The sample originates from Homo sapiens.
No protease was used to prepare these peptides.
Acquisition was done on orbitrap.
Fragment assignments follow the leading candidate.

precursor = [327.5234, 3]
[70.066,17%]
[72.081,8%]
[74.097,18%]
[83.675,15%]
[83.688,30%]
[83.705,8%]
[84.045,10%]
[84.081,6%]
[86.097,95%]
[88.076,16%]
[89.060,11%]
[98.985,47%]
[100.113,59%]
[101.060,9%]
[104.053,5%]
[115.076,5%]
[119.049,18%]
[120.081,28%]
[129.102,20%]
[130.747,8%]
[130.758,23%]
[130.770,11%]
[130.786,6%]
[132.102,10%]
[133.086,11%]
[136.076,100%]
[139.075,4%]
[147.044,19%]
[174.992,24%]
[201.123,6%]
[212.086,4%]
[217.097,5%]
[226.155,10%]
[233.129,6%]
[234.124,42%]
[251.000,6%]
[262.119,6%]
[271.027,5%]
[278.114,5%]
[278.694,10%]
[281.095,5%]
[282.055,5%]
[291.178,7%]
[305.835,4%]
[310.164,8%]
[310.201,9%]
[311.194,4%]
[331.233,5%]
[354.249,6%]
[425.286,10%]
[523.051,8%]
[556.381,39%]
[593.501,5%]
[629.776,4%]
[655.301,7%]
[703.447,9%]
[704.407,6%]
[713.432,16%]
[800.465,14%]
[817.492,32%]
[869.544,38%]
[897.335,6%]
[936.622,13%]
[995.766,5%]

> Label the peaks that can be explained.
ion	m/z
immonium Y	136.076
immonium L/I	86.097
y5	556.381
y7	817.492
immonium F	120.081
immonium P	70.066
y7-NH3	800.465
internal PKKA	425.286
y5++	278.694
y1	132.102
y6	703.447
immonium K-NH3	84.081
internal PKK	354.249
b2	278.114
y3	331.233

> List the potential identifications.
YNFPKKAL - 99%

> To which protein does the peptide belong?
Synaptotagmin-11 (SYT11, Q9BT88), residues 167 to 174.

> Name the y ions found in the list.
y1, y3, y5, y6 and y7.

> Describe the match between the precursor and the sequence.
Referenced to the computed m/z of 327.5236, the error is -0.7 ppm.